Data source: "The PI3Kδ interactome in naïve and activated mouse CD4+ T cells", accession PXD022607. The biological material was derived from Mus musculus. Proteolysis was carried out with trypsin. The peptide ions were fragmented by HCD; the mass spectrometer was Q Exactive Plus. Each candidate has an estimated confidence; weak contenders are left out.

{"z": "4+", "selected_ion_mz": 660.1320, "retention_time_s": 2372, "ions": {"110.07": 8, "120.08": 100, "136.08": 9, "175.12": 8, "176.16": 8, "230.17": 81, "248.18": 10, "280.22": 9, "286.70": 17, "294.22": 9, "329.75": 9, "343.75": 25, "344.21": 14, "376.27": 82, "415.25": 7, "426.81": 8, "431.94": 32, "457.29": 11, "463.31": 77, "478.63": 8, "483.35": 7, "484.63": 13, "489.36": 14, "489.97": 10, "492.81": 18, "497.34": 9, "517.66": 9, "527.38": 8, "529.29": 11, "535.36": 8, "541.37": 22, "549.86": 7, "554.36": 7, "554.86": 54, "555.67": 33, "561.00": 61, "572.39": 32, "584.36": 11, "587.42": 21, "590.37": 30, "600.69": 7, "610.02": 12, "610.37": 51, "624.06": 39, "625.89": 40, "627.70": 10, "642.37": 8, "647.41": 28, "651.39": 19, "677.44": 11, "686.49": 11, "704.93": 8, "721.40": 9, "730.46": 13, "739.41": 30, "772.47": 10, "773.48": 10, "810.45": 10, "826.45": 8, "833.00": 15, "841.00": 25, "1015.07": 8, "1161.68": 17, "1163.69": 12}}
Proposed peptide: [TMT6plex]-K[TMT6plex]K[TMT6plex]HPDSSVNFAEFSK[TMT6plex] (confidence 75%); [TMT6plex]-K[TMT6plex]K[TMT6plex]HPDASVNFSEFSK[TMT6plex] (confidence 25%)
Assigned peaks, taking the likeliest candidate: 376.27 y1+, 463.31 y2+, 610.37 y3+, 739.41 y4+, 810.45 y5+, 587.42 b1+, 294.22 b1++, 541.37 b3++, 647.41 b5++, 431.94 b5+++, 489.97 b7+++, 841.00 b9++, 561.00 b9+++, 610.02 b10+++, 721.40 y4-H2O+, 110.07 H immonium, 120.08 F immonium, 230.17 whole tag